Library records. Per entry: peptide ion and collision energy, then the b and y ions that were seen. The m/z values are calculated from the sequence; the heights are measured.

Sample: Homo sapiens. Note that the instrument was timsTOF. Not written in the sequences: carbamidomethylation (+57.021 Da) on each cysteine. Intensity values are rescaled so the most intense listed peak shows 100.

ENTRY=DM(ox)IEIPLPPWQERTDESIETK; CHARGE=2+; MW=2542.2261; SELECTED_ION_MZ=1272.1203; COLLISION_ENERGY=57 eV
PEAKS
m/z = 490.287 i = 74 annotation = y4
m/z = 618.280 i = 72 annotation = b5
m/z = 706.362 i = 19 annotation = y6
m/z = 715.333 i = 39 annotation = b6
m/z = 1207.580 i = 36 annotation = y10
m/z = 1208.602 i = 100 annotation = b10
m/z = 1335.639 i = 80 annotation = y11
m/z = 1336.661 i = 53 annotation = b11
$$$$

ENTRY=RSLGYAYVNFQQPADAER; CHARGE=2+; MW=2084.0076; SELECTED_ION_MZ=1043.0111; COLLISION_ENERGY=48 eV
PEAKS
m/z = 375.199 i = 97 annotation = y3
m/z = 658.315 i = 74 annotation = y6
m/z = 910.478 i = 59 annotation = b8
m/z = 914.433 i = 64 annotation = y8
m/z = 1427.707 i = 100 annotation = b12
$$$$

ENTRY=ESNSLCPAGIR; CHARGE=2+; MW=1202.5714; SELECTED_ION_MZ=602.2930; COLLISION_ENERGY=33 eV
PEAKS
m/z = 331.125 i = 21 annotation = b3
m/z = 345.224 i = 20 annotation = y3
m/z = 416.262 i = 20 annotation = y4
m/z = 418.157 i = 34 annotation = b4
m/z = 513.314 i = 62 annotation = y5
m/z = 531.241 i = 27 annotation = b5
m/z = 673.345 i = 100 annotation = y6
m/z = 786.429 i = 47 annotation = y7
m/z = 859.361 i = 12 annotation = b8
m/z = 873.461 i = 28 annotation = y8
m/z = 987.504 i = 22 annotation = y9
m/z = 1029.467 i = 36 annotation = b10
m/z = 1074.536 i = 4 annotation = y10
$$$$

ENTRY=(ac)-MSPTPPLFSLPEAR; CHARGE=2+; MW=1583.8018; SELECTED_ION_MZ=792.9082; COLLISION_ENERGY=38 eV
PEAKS
m/z = 472.251 i = 100 annotation = y4
m/z = 653.296 i = 73 annotation = b6
m/z = 672.367 i = 84 annotation = y6
m/z = 1029.573 i = 93 annotation = y9
m/z = 1113.565 i = 53 annotation = b10
m/z = 1126.625 i = 68 annotation = y10
m/z = 1411.758 i = 30 annotation = y13
$$$$

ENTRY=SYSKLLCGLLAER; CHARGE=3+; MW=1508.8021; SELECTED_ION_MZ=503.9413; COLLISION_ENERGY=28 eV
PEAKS
m/z = 304.162 i = 100 annotation = y2
m/z = 375.199 i = 53 annotation = y3
m/z = 466.230 i = 74 annotation = b4
m/z = 488.283 i = 34 annotation = y4
m/z = 579.314 i = 22 annotation = b5
m/z = 586.845 i = 10 annotation = y10 2+
m/z = 601.367 i = 62 annotation = y5
m/z = 658.388 i = 71 annotation = y6
m/z = 692.398 i = 27 annotation = b6
m/z = 818.419 i = 11 annotation = y7
m/z = 909.450 i = 62 annotation = b8
m/z = 931.503 i = 46 annotation = y8
$$$$

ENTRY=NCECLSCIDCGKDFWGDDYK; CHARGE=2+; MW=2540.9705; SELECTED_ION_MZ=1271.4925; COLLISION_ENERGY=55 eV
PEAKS
m/z = 310.176 i = 91 annotation = y2
m/z = 404.123 i = 37 annotation = b3
m/z = 564.154 i = 80 annotation = b4
m/z = 597.251 i = 53 annotation = y5
m/z = 764.270 i = 37 annotation = b6
m/z = 783.331 i = 59 annotation = y6
m/z = 930.399 i = 72 annotation = y7
m/z = 1045.426 i = 100 annotation = y8
m/z = 1369.464 i = 32 annotation = b11
m/z = 1505.600 i = 75 annotation = y12
$$$$

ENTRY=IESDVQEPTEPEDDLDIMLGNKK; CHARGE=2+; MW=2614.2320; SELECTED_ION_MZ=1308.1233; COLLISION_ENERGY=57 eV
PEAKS
m/z = 445.193 i = 85 annotation = b4
m/z = 446.272 i = 100 annotation = y4
m/z = 672.320 i = 77 annotation = b6
m/z = 690.397 i = 56 annotation = y6
m/z = 801.362 i = 65 annotation = b7
m/z = 803.481 i = 44 annotation = y7
$$$$

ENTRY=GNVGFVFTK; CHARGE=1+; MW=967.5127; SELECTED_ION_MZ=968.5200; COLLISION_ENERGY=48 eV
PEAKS
m/z = 328.162 i = 37 annotation = b4
m/z = 395.229 i = 100 annotation = y3
m/z = 475.230 i = 100 annotation = b5
m/z = 494.297 i = 98 annotation = y4
m/z = 574.298 i = 61 annotation = b6
m/z = 641.366 i = 97 annotation = y5
m/z = 698.387 i = 48 annotation = y6
m/z = 721.367 i = 40 annotation = b7
m/z = 797.456 i = 54 annotation = y7
m/z = 822.414 i = 46 annotation = b8
$$$$

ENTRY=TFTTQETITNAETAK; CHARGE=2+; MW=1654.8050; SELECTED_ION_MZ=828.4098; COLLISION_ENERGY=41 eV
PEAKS
m/z = 218.150 i = 1 annotation = y2
m/z = 249.123 i = 23 annotation = b2
m/z = 319.198 i = 14 annotation = y3
m/z = 350.171 i = 31 annotation = b3
m/z = 448.240 i = 19 annotation = y4
m/z = 451.219 i = 18 annotation = b4
m/z = 519.277 i = 27 annotation = y5
m/z = 579.277 i = 16 annotation = b5
m/z = 633.320 i = 28 annotation = y6
m/z = 708.320 i = 23 annotation = b6
m/z = 734.368 i = 100 annotation = y7
m/z = 809.368 i = 10 annotation = b7
m/z = 847.452 i = 36 annotation = y8
m/z = 922.452 i = 2 annotation = b8
m/z = 948.500 i = 43 annotation = y9
m/z = 1023.499 i = 3 annotation = b9
m/z = 1077.542 i = 44 annotation = y10
m/z = 1205.601 i = 34 annotation = y11
m/z = 1208.579 i = 7 annotation = b11
m/z = 1306.649 i = 15 annotation = y12
m/z = 1337.622 i = 6 annotation = b12
m/z = 1407.696 i = 15 annotation = y13
$$$$

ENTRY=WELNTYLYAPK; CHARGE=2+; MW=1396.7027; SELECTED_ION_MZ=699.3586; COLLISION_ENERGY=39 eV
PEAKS
m/z = 244.166 i = 62 annotation = y2
m/z = 315.203 i = 14 annotation = y3
m/z = 316.129 i = 63 annotation = b2
m/z = 429.213 i = 70 annotation = b3
m/z = 478.266 i = 34 annotation = y4
m/z = 543.256 i = 49 annotation = b4
m/z = 591.350 i = 91 annotation = y5
m/z = 754.413 i = 38 annotation = y6
m/z = 855.461 i = 36 annotation = y7
m/z = 969.504 i = 100 annotation = y8
m/z = 1082.588 i = 44 annotation = y9
m/z = 1211.631 i = 54 annotation = y10
$$$$

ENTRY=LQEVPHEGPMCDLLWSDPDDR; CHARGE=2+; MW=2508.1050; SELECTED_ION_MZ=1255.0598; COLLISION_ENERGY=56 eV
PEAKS
m/z = 175.119 i = 84 annotation = y1
m/z = 290.146 i = 88 annotation = y2
m/z = 371.193 i = 82 annotation = b3
m/z = 502.226 i = 71 annotation = y4
m/z = 567.314 i = 50 annotation = b5
m/z = 617.253 i = 79 annotation = y5
m/z = 704.285 i = 61 annotation = y6
m/z = 704.373 i = 36 annotation = b6
m/z = 890.364 i = 100 annotation = y7
m/z = 1003.448 i = 36 annotation = y8
m/z = 1116.532 i = 15 annotation = y9
m/z = 1118.530 i = 40 annotation = b10
$$$$

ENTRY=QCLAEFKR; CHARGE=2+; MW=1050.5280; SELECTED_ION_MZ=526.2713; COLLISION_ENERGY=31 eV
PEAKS
m/z = 289.096 i = 68 annotation = b2
m/z = 450.282 i = 64 annotation = y3
m/z = 579.325 i = 52 annotation = y4
m/z = 650.362 i = 71 annotation = y5
m/z = 763.446 i = 100 annotation = y6
m/z = 877.424 i = 33 annotation = b7
m/z = 923.477 i = 48 annotation = y7
$$$$

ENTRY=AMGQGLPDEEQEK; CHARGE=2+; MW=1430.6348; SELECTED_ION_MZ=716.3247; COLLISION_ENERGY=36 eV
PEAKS
m/z = 388.165 i = 35 annotation = b4
m/z = 445.186 i = 48 annotation = b5
m/z = 533.257 i = 12 annotation = y4
m/z = 558.270 i = 12 annotation = b6
m/z = 662.299 i = 30 annotation = y5
m/z = 777.326 i = 21 annotation = y6
m/z = 874.379 i = 100 annotation = y7
m/z = 987.463 i = 6 annotation = y8
m/z = 1044.484 i = 21 annotation = y9
m/z = 1229.564 i = 21 annotation = y11
$$$$